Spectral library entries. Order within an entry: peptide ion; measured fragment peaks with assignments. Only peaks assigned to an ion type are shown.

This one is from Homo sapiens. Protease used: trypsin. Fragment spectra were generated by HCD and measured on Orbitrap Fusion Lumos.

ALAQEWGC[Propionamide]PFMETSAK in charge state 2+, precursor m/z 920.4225
[147.1127] 8 = y1
[157.1335] 31 = a2
[159.0916] 8 = imm. W
[185.1285] 38 = b2
[200.1029] 29 = internal AQ
[201.1233] 16 = y2-NH3
[217.1331] 6 = internal PF-CO
[218.1500] 5 = y2
[245.1287] 6 = internal PF
[256.1659] 14 = b3
[258.1087] 16 = internal QE
[288.1557] 11 = y3-NH3
[305.1829] 9 = y3
[313.1884] 5 = internal LAQ
[329.1465] 19 = internal AQE
[376.1701] 5 = internal PFM
[384.2229] 10 = b4
[406.2305] 21 = y4
[418.1537] 5 = internal WGC[Propionamide]
[505.2141] 13 = internal PFME
[513.2675] 10 = b5
[535.2744] 19 = y5
[606.2598] 7 = internal PFMET
[666.3150] 19 = y6
[756.3657] 5 = b7
[783.8380] 6 = y13-H2O++
[813.3838] 7 = y7
[892.4216] 8 = y8-H2O
[910.4363] 100 = y8
[1084.4835] 22 = y9
[1141.5034] 76 = y10
[1327.5806] 56 = y11
[1456.6246] 24 = y12
[1567.6708] 7 = y13-NH3
Reliability: high, 90%

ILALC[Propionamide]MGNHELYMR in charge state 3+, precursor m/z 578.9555
[157.1337] 22 = internal LA-CO
[175.1192] 18 = y1
[185.1286] 13 = internal LA
[199.1806] 100 = a2
[227.1757] 49 = b2
[260.1432] 6 = internal LC[Propionamide]-CO
[288.1382] 7 = internal LC[Propionamide]
[298.2136] 16 = b3
[306.1599] 7 = y2
[359.1762] 19 = internal ALC[Propionamide]
[469.2246] 15 = y3
[510.2418] 11 = y8++
[575.7621] 20 = y9++
[582.3087] 18 = y4
[654.2740] 22 = y10-NH3++
[662.7860] 85 = y10++
[710.8191] 6 = y11-NH3++
[711.3480] 25 = y5
[719.3297] 45 = y11++
[745.8447] 6 = y12-H2O++
[746.3387] 14 = y12-NH3++
[754.8472] 95 = y12++
[811.3899] 29 = y13++
[848.4106] 23 = y6
[962.4535] 15 = y7
[1019.4738] 71 = y8
[1150.5127] 53 = y9
[1324.5596] 33 = y10
Reliability: high, 90%